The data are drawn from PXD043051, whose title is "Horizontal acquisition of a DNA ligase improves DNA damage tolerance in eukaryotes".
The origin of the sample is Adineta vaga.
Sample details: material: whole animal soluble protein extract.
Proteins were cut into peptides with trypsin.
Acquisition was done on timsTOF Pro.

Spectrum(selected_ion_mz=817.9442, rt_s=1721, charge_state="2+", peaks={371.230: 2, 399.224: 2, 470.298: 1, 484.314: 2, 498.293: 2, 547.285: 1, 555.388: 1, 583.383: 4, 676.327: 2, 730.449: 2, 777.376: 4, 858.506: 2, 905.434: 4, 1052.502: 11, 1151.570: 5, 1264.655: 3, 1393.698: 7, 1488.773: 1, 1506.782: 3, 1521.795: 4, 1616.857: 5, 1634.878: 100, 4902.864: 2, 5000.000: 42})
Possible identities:
1. LKELVFQTEEDRK (0.99)
Mods: none
Formula: C72H119N19O24
Monoisotopic mass: 1633.8675 Da
Bond coverage: 10 of 12
Order taken from the database: E10-R12
Matched peaks: 371.23 -> b3, 470.30 -> KELV internal, 484.31 -> b4, 547.29 -> y4, 555.39 -> a5, 583.38 -> b5, 676.33 -> y5, 730.45 -> b6, 777.38 -> y6, 858.51 -> b7, 905.43 -> y7, 1052.50 -> y8, 1151.57 -> y9, 1264.66 -> y10, 1393.70 -> y11, 1488.77 -> b12, 1521.80 -> y12, 1634.88 -> parent